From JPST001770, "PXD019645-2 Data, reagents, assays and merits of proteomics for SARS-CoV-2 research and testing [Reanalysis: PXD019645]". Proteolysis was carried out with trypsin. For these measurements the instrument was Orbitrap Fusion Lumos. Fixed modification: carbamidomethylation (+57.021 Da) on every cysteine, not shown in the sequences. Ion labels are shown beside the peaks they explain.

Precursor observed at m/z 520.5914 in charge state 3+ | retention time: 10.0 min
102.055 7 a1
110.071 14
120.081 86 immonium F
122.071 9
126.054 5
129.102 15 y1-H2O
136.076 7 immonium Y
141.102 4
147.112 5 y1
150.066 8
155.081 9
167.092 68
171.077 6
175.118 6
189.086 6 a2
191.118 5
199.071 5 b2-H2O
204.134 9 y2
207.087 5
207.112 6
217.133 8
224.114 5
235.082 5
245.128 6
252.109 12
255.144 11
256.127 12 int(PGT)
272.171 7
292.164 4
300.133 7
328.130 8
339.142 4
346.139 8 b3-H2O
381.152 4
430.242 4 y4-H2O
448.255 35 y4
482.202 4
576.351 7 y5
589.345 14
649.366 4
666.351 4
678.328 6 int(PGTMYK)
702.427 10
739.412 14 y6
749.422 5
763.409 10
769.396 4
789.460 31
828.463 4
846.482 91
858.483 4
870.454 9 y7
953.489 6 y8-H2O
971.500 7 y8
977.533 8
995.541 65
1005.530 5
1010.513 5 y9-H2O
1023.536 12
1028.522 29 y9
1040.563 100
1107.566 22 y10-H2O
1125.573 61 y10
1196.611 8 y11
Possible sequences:
1. ESFAPGTMYKPFGK - 99%
Modifications: none; Calculated monoisotopic mass: 1558.7490 Da; Precursor mass error: +2.2 ppm; Matched intensity: 38%; Backbone bonds with an ion: 10 of 13; Observed mass: 1558.752 Da; Order not fixed by the main ion series: E1-F3, P11-F12